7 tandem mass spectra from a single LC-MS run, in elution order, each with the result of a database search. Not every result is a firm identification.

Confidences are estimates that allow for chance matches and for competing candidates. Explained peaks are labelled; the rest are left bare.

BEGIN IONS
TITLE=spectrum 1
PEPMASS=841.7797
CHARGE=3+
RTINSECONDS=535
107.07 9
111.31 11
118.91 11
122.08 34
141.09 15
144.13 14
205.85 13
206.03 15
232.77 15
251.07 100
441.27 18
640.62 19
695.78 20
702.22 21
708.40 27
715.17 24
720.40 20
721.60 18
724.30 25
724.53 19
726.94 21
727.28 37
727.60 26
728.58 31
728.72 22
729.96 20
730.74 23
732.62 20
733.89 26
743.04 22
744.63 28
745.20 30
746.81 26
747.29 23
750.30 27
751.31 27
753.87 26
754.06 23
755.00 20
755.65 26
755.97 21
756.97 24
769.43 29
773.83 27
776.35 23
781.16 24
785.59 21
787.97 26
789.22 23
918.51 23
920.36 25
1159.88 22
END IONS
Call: no peptide assigned

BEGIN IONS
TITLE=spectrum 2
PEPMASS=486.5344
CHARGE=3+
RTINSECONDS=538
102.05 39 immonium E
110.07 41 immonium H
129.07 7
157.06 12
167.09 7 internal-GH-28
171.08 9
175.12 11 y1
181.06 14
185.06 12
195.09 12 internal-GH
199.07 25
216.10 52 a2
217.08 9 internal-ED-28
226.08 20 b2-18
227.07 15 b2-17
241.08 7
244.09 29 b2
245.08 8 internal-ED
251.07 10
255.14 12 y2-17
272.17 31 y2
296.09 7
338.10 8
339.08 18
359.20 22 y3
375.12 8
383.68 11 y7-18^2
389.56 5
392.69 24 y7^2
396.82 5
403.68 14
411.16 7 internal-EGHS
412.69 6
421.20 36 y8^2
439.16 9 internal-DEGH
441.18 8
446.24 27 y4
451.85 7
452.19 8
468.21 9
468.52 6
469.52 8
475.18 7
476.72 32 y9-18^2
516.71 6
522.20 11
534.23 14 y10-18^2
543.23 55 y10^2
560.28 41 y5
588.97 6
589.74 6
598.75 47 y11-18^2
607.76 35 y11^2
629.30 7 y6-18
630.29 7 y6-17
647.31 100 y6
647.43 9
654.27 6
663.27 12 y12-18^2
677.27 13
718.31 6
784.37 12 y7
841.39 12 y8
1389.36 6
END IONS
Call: NEEDEGHSNSSPR (confident, 99%)

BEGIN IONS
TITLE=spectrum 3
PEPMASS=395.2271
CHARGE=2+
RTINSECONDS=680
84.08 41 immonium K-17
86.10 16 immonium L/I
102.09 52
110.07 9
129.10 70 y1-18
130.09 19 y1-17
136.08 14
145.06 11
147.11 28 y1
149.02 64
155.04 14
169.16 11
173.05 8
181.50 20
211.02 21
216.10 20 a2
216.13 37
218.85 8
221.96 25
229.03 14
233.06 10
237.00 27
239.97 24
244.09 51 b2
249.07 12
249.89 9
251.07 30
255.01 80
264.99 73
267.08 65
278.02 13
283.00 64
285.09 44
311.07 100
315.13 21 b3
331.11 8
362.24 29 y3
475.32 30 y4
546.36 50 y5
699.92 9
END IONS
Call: NEAISKK (probable, 90%)

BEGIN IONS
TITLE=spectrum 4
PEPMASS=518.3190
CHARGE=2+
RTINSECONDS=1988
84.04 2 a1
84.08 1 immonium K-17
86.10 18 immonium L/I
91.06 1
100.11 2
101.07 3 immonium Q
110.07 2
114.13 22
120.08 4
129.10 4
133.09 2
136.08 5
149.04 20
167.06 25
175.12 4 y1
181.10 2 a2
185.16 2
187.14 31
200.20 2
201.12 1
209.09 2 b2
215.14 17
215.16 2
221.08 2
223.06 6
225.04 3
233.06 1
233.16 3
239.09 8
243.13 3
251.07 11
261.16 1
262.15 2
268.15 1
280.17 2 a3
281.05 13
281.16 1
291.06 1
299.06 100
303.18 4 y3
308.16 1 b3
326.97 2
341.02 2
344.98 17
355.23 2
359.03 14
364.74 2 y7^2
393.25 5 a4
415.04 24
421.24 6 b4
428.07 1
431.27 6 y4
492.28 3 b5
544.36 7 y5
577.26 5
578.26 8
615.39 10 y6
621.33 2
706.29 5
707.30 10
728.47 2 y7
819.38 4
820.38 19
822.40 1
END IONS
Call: [Gln->pyro-Glu]-QPVLAIKGAR (probable, 90%)

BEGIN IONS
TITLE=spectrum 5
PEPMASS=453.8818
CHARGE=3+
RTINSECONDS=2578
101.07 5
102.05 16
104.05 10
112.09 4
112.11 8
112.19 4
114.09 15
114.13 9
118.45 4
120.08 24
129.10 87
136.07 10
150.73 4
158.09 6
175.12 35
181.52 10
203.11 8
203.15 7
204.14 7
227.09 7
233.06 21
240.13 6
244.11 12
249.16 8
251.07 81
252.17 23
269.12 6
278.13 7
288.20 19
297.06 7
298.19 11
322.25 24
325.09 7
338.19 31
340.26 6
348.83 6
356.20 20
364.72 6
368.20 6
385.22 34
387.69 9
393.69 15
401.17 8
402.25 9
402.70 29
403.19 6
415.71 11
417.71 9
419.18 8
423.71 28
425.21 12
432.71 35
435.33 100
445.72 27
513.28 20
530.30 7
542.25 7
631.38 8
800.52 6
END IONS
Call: no confident match

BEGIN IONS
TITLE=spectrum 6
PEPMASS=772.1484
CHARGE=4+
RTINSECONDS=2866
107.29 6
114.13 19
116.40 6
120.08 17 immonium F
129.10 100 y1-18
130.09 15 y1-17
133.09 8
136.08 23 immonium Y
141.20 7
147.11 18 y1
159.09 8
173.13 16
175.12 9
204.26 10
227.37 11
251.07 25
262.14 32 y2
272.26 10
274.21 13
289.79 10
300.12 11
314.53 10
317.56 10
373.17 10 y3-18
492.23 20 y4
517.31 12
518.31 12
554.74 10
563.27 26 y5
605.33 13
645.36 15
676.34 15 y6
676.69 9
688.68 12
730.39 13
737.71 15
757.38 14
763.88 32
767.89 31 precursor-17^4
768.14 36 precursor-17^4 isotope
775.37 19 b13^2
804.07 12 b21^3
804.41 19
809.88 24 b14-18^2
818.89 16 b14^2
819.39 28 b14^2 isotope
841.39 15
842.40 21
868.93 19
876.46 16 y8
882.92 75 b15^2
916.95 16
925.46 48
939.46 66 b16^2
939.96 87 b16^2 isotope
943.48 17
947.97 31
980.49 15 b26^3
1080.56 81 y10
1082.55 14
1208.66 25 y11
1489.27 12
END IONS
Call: NREELGFRPEYSASQLKGFSLLATEDK (probable, 90%)

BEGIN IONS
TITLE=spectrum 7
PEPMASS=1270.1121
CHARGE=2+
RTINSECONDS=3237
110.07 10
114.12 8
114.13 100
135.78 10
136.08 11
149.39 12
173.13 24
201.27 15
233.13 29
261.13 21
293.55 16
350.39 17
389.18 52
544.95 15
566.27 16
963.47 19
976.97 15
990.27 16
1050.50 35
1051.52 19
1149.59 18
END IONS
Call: no confident match

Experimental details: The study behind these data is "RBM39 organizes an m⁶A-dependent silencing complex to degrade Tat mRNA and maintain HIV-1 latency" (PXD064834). Organism(s): Homo sapiens. Conditions of this sample: strain: J-Lat 10.6 (latently HIV-1-infected Jurkat); material: cell lysate; extract: RNA pull-down eluate. Proteolytic enzyme: trypsin. Fragmentation by HCD; spectra measured on Orbitrap Fusion Lumos.